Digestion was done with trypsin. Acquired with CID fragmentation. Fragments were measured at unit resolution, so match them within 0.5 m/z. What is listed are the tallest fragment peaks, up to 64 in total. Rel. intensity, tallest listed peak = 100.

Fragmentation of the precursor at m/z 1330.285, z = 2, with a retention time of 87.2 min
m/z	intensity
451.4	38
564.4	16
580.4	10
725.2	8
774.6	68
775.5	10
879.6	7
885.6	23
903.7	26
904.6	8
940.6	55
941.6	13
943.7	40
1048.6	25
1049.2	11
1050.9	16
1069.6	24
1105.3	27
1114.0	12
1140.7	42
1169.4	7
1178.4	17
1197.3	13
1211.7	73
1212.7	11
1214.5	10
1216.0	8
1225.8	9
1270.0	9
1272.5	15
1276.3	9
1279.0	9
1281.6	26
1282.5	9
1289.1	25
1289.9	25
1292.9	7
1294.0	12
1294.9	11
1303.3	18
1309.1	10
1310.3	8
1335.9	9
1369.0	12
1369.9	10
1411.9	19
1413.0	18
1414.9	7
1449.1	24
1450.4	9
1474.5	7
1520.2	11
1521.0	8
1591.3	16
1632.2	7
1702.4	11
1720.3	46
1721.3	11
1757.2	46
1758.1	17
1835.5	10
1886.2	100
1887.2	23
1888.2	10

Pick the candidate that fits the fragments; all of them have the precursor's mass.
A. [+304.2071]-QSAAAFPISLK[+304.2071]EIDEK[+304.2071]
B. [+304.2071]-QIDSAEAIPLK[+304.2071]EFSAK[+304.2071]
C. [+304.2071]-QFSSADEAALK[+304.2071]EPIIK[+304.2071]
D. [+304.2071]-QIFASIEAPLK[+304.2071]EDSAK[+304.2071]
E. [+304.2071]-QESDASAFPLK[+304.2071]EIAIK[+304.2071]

(C)
Matching b and y ions: 5 for A, 5 for B, 21 for C, 6 for D and 9 for E.

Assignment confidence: firm, 99%
Ion assignments:
  1886.2 b12+
  1211.7 b9+
  774.6 y4+
  940.6 b6+
  1720.3 y10+
  1757.2 b11+
  1140.7 b8+
  943.7 b12++
  451.4 y1+
  1105.3 b15++ or y15-H2O++
  903.7 y5+
  1069.6 b7+
  1449.1 y7+
  1887.2 b12+ iso1
  885.6 y5-H2O+
  1758.1 b11+ iso1
  564.4 y2+
  1591.3 y9+
  941.6 b6+ iso1
  1721.3 y10+ iso1
  1212.7 b9+ iso1
  1520.2 y8+
  580.4 b2+
  1835.5 y11+
  775.5 y4+ iso1
  1335.9 y6+
  1521.0 y8+ iso1
  904.6 y5+ iso1